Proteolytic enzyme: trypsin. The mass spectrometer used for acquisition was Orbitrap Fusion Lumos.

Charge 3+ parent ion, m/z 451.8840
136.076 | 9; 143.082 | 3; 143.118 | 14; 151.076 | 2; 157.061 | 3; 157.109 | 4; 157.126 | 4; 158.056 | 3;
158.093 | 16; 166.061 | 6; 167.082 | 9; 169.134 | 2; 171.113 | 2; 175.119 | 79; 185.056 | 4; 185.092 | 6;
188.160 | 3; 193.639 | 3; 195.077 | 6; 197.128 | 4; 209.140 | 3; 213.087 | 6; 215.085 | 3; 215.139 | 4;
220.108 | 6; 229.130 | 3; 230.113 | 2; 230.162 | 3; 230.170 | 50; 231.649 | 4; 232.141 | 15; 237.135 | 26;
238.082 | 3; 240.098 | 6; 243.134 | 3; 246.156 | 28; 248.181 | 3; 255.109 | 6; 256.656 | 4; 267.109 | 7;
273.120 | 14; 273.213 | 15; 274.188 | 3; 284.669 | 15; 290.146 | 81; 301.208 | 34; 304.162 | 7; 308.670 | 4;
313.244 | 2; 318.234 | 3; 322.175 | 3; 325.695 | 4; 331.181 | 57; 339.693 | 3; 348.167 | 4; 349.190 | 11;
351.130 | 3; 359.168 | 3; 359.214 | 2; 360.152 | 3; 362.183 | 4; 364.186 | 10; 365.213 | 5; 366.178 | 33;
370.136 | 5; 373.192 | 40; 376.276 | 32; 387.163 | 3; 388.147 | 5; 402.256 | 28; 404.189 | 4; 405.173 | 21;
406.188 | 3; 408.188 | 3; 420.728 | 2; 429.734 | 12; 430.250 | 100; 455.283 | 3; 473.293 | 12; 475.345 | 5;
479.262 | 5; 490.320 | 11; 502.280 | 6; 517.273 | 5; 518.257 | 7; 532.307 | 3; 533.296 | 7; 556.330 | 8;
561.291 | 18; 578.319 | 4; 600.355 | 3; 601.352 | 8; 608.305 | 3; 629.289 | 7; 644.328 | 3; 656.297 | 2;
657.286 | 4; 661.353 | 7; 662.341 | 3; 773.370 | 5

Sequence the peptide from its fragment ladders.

The precursor at m/z 451.8840, charge 3+, has a neutral mass of 1352.630 Da.

y ladder from the C-terminus, baseline water + proton = 19.018:
y1 175.119: +156.101 = R
y2 290.146: +115.027 = D
y3 404.189: +114.043 = N
y4 517.273: +113.084 = L/I
How far from the last y ion to MH+? 836.36 = a gap (residues unknown)

b ions, from the N-terminus, starting at a proton (1.007):
b1 301.208: +300.201 = A with the terminal +229.16
b2 430.250: +129.042 = E
b3 561.291: +131.041 = M

Joining the ladders at b 561.291 and y 517.273: 276.08 = a gap that fits E + M(+15.99) (order open)

Partial sequence: [TMT6plex]-AEM<276.08>LNDR. L = Leu or Ile.

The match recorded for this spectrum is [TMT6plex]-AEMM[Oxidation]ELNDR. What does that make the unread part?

276.08 Da is M[Oxidation]E, whose residues add up to 276.078.
Total: 1352.627 Da calculated, 1352.630 Da from the precursor.

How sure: 99%
Fragment ions: 157.109 -> y1-H2O, 158.093 -> y1-NH3, 175.119 -> y1, 230.170 -> whole tag, 273.120 -> y2-NH3, 273.213 -> a1, 290.146 -> y2, 301.208 -> b1, 387.163 -> y3-NH3, 402.256 -> a2, 404.189 -> y3, 430.250 -> b2, 517.273 -> y4, 533.296 -> a3, 561.291 -> b3, 629.289 -> y5-NH3, 644.328 -> b4-CH4SO, 773.370 -> b5-CH4SO